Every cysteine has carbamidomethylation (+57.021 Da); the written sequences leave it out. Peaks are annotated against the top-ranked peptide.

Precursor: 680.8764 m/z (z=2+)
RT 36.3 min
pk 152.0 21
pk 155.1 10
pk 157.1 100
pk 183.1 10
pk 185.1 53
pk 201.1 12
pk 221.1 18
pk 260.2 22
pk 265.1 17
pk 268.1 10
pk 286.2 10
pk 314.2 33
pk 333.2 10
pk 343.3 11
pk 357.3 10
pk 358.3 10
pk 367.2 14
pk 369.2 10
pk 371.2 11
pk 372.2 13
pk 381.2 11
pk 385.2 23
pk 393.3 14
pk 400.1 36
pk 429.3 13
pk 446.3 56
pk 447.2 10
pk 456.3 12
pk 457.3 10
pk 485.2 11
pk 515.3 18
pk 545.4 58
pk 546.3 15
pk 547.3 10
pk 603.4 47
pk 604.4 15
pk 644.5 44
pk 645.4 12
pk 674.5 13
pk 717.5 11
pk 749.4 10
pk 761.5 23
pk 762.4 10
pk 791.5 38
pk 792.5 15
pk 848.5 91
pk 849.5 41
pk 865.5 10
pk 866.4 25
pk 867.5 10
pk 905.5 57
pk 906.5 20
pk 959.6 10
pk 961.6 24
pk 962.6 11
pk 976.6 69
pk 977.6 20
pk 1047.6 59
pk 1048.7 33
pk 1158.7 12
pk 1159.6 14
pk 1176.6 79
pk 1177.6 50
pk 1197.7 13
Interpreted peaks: 157.1 a2, 185.1 b2, 260.2 y2, 286.2 a3, 314.2 b3, 357.3 a4, 367.2 b4-H2O, 371.2 y3-H2O, 385.2 b4, 446.3 y4, 447.2 y4 iso1, 456.3 b5, 545.4 y5, 546.3 y5 iso1, 644.5 y6, 717.5 b7, 791.5 y7, 792.5 y7 iso1, 905.5 y8, 906.5 y8 iso1, 959.6 y9-NH3, 976.6 y9, 977.6 y9 iso1, 1047.6 y10, 1048.7 y10 iso1, 1158.7 y11-H2O, 1159.6 y11-NH3, 1176.6 y11, 1177.6 y11 iso1, 1197.7 b12-NH3
Possible peptides:
#1 AIEAANFVVGEIK (99%)
Theoretical neutral mass: 1359.7398 Da
Precursor error: -1.2 ppm
Precursor neutral mass: 1359.738 Da
Residues whose order the peaks leave open: A1-I2, G10-E11, I12-K13

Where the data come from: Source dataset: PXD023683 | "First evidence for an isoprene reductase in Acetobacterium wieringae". Conditions of this sample: organism: enrichment culture (Acetobacterium wieringae and Comamonas sp.); material: cells; medium: H2/bicarbonate minimal medium; treatment: isoprene; time: 10 days. Digestion: trypsin. Instrument and fragmentation method: Orbitrap Fusion Lumos, HCD. Fragment tolerance: 0.5 m/z.